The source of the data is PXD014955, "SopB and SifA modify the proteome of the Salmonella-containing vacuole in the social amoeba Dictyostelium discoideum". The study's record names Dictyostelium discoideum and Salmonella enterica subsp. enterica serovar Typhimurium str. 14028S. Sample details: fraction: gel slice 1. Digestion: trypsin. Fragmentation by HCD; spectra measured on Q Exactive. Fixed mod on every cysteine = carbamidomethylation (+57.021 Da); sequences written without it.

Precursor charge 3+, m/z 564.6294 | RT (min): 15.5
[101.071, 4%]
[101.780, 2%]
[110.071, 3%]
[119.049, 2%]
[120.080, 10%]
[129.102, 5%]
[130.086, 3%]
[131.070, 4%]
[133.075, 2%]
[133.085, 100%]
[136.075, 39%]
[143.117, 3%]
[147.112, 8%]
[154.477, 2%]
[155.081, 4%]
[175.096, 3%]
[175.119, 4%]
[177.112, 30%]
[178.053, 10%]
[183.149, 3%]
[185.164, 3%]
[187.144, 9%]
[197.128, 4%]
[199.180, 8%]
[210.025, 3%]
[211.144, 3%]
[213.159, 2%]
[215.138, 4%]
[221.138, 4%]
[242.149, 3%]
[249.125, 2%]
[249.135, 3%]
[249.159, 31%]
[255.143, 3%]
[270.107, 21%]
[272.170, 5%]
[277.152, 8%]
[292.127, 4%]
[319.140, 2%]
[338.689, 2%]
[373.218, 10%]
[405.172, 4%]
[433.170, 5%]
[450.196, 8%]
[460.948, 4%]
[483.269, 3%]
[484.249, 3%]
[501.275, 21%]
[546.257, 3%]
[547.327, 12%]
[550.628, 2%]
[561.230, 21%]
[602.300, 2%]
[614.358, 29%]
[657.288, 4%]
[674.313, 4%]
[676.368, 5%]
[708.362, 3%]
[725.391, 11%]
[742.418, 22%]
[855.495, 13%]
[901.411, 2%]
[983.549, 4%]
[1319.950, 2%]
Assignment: IYPGDYQIQIQTPR
Confidence in the match: almost certain, 99%
Other candidates: none found
PTMs: none | Elemental formula: C77H118N20O23 | Error: -0.9 ppm | Backbone bonds with an ion: 10 of 13 | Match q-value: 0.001 | Protein's organism: Dictyostelium discoideum | Observed mass: 1690.866 Da | Order taken from the database: I1-Y2, P3-D5
Matched peaks: immonium Q = 101.071 | immonium Y = 136.075 | y1 = 175.119 | a2 = 249.159 | y2-NH3 = 255.143 | internal PGD = 270.107 | y2 = 272.170 | b2 = 277.152 | y3 = 373.218 | internal YPGD = 433.170 | y4-H2O = 483.269 | y4-NH3 = 484.249 | y4 = 501.275 | b5 = 546.257 | internal PGDYQ = 561.230 | y5 = 614.358 | internal PGDYQI = 674.313 | y12^2 = 708.362 | y6-NH3 = 725.391 | y6 = 742.418 | y7 = 855.495 | y8 = 983.549